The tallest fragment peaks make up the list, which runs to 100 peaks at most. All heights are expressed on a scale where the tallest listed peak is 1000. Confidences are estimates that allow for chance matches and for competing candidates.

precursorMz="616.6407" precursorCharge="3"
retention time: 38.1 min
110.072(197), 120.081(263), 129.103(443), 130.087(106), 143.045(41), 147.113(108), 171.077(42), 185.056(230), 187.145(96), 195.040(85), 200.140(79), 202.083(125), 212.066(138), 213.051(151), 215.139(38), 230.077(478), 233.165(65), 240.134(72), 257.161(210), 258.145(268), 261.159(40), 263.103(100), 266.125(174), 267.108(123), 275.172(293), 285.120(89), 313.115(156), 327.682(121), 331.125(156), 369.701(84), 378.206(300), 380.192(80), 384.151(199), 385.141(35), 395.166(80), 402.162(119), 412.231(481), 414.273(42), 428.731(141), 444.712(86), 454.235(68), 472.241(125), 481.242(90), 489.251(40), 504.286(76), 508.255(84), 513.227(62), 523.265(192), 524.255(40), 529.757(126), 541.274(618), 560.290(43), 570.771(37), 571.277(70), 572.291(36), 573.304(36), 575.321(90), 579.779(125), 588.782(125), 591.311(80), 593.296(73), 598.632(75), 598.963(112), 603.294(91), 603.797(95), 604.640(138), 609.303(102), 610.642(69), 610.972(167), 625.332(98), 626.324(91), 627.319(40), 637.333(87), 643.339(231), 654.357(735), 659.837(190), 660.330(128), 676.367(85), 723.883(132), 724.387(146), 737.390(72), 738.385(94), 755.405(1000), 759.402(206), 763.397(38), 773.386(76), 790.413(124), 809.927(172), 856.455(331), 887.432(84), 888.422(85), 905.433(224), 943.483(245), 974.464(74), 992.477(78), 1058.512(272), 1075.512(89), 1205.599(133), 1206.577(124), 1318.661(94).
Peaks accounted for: 147.113 [y1 +K]; 275.172 [y2 +Q]; 412.231 [y3 +H]; 541.274 [y4 +E]; 654.357 [y5 +L]; 327.682 [y5^2]; 755.405 [y6 +T]; 378.206 [y6^2]; 856.455 [y7 +T]; 428.731 [y7^2]; 943.483 [y8 +S]; 472.241 [y8^2]; 1058.512 [y9 +D]; 529.757 [y9^2]; 603.294 [y10^2 +F]; 1318.661 [y11 +L]; 659.837 [y11^2]; 723.883 [y12^2 +K]; 759.402 [y13^2 +A]; 809.927 [y14^2 +T]; 230.077 [b2 +DN]; 331.125 [b3 +T]; 402.162 [b4 +A]; 643.339 [b6 +KL]; 790.413 [b7 +F]; 905.433 [b8 +D]; 992.477 [b9 +S]; 129.103 [y1-H2O]; 130.087 [y1-NH3]; 257.161 [y2-H2O]; 258.145 [y2-NH3]; 523.265 [y4-H2O]; 637.333 [y5-NH3]; 737.390 [y6-H2O]; 738.385 [y6-NH3]; 212.066 [b2-H2O]; 213.051 [b2-NH3]; 313.115 [b3-H2O]; 384.151 [b4-H2O]; 385.141 [b4-NH3]; 513.227 [b5-NH3]; 625.332 [b6-H2O]; 773.386 [b7-NH3]; 887.432 [b8-H2O]; 444.712 [b8-NH3^2]; 974.464 [b9-H2O]; 1075.512 [b10-H2O]; 588.782 [b11-H2O^2]; 202.083 [a2]; 610.642 [precursor-H2O^3]; 610.972 [precursor-NH3^3]; 187.145 [TL-CO internal]; 200.140 [AK internal]; 215.139 [TL internal]; 233.165 [LF-CO internal]; 261.159 [LF internal]; 263.103 [FD internal]; 266.125 [HQ internal]; 267.108 [EH internal]; 380.192 [LEH internal]; 395.166 [EHQ internal]; 414.273 [TAKL internal]; 481.242 [TLEH internal]; 504.286 [KLFD internal]; 508.255 [LEHQ internal]; 110.072 [immonium H]; 120.081 [immonium F]; 603.797 [y10^2 isotope]; 724.387 [y12^2 isotope]
Interpretation: DNTAKLFDSTTLEHQK (fairly high, 90%)
Molecular formula: C79H126N22O29
Theoretical neutral mass: 1846.9061 Da
Matched intensity: 83%
Bond coverage: 14 of 15
Stretches of unproven order: D1-N2

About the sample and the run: The sample is from Homo sapiens. Enzymatic digestion was performed using trypsin. Frag. method: HCD.